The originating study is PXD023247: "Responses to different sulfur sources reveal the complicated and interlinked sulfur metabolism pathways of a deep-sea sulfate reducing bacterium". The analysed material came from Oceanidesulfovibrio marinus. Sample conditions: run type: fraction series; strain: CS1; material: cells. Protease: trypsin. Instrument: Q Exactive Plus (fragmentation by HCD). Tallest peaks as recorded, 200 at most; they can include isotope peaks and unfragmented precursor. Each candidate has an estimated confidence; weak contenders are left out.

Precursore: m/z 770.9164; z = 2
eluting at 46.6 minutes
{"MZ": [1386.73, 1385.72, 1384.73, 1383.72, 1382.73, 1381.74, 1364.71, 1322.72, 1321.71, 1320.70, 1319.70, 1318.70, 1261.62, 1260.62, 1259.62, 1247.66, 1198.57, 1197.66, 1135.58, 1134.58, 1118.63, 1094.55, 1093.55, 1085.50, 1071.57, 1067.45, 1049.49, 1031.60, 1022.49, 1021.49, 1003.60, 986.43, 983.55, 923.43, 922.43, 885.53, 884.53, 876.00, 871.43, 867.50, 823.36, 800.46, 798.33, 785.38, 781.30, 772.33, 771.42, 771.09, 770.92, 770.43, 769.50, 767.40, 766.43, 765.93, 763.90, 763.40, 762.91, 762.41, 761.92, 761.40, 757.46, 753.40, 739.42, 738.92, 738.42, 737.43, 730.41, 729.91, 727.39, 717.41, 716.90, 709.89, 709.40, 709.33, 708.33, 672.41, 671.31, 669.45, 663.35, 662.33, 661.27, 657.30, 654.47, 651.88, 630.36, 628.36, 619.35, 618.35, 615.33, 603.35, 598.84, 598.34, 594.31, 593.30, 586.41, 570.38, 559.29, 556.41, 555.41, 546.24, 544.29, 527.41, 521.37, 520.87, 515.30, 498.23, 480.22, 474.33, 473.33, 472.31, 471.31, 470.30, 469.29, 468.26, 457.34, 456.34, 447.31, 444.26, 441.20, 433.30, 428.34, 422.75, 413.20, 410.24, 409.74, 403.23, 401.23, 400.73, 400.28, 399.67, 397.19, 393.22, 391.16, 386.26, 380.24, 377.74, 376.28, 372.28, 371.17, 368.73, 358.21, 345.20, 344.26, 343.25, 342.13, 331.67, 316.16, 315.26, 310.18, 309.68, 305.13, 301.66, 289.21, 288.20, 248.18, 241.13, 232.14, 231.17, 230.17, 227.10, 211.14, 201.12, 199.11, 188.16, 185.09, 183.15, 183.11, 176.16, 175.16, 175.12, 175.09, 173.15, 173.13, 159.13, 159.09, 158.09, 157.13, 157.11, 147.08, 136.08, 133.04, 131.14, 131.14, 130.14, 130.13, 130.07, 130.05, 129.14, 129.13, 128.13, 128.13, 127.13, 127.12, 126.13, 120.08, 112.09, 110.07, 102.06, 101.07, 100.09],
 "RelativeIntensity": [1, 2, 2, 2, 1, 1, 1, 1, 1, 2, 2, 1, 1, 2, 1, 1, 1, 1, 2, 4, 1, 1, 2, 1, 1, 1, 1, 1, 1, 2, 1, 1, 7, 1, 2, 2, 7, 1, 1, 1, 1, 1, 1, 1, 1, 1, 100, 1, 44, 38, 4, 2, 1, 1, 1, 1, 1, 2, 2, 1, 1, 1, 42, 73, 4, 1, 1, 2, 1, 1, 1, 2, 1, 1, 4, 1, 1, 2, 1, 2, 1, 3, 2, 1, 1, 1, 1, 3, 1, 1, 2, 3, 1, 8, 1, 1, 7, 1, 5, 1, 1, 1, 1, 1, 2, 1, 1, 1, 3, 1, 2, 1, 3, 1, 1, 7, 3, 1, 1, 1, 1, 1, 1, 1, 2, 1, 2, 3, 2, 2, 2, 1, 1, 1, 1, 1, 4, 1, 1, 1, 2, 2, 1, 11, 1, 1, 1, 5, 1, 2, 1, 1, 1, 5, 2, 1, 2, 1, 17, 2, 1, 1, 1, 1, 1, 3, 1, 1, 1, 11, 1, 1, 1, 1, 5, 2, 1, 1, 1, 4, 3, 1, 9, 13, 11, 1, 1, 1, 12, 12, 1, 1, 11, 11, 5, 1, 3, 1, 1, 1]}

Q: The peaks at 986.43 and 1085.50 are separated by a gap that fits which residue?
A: A gap of 99.07 fits valine (V), residue mass 99.07.

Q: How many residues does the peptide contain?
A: The peptide has 11 residues.

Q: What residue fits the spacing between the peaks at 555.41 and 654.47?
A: The interval measures 99.06 and matches valine (V), residue mass 99.07.

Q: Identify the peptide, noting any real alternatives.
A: [+229.1629]-ILVVDDFSTM[+15.9949]R, 0.99

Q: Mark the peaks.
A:
imm(R-NH3)	112.09
imm(F)	120.08
reporter ion	126.13
reporter ion	127.12
reporter ion	127.13
reporter ion	128.13
reporter ion	128.13
reporter ion	129.13
reporter ion	129.14
reporter ion	130.13
reporter ion	130.14
reporter ion	131.14
reporter ion	131.14
y1-H2O	157.11
y1-NH3	158.09
y1	175.12
tag ion	230.17
tag ion iso1	231.17
y2-NH3	305.13
a1	315.26
b1	343.25
b1 iso1	344.26
a2	428.34
b2	456.34
b2 iso1	457.34
a3	527.41
b3	555.41
b3 iso1	556.41
y5-CH4SO	593.30
y5-CH4SO iso1	594.31
b4	654.47
y5	657.30
y6-CH4SO	708.33
y6-CH4SO iso1	709.33
prec-CH4SO^2	738.92
prec-CH4SO^2 iso1	739.42
prec-H2O^2	761.92
prec-H2O^2 iso1	762.41
prec-H2O^2 iso2	762.91
y7-CH4SO	823.36
b6	884.53
b6 iso1	885.53
y8-CH4SO	922.43
y8-CH4SO iso1	923.43
y8	986.43
a7	1003.60
y9-CH4SO	1021.49
y9-CH4SO iso1	1022.49
b7	1031.60
y9	1085.50
b8	1118.63
y10-CH4SO	1134.58
y10-CH4SO iso1	1135.58
y10	1198.57
Probable co-eluting peptide: [+229.1629]-GVGGDGK[+229.1629]PEYDYTQWTTVYDFAR, charge 4, m/z 771.64; its peaks: b2 386.26, y3 393.22, b5 615.33, y5 671.31, y7 871.43